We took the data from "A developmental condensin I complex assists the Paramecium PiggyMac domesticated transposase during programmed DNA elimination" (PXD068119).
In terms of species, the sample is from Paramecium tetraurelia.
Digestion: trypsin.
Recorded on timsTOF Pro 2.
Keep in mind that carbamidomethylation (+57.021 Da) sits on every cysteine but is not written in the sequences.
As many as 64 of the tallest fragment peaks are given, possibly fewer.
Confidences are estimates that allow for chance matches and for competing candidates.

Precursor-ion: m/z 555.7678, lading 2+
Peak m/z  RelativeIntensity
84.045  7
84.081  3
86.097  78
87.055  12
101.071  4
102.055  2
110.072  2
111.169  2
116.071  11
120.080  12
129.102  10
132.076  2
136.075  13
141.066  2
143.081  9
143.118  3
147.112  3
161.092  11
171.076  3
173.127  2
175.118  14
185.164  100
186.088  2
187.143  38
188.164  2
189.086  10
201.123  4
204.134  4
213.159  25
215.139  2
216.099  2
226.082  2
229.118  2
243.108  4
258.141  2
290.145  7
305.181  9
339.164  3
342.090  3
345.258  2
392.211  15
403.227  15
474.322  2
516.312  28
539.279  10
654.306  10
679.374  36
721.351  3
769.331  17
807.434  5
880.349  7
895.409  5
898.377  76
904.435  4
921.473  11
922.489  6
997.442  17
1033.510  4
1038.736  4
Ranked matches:
1) LVEDDFSTGK - 0.99
Share of listed intensity explained: 61%
Backbone bonds with an ion: 9 of 9
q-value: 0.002
Source protein: Chromosome undetermined scaffold_52, whole genome shotgun sequence (KdC1, Q3SE02)
Protein positions: 23-32
Observed mass: 1109.521 Da
Residues whose order the peaks leave open: none
Ions assigned: immonium E-H2O 84.045 | immonium K-NH3 84.081 | immonium L/I 86.097 | immonium E 102.055 | immonium F 120.080 | y1-H2O 129.102 | y1 147.112 | internal-ST-CO 161.092 | internal-ST-H2O 171.076 | a2 185.164 | internal-ST 189.086 | internal-VE-CO 201.123 | y2 204.134 | b2 213.159 | internal-VE 229.118 | y3 305.181 | y4 392.211 | y5 539.279 | y6 654.306 | y7 769.331 | y8 898.377 | y9 997.442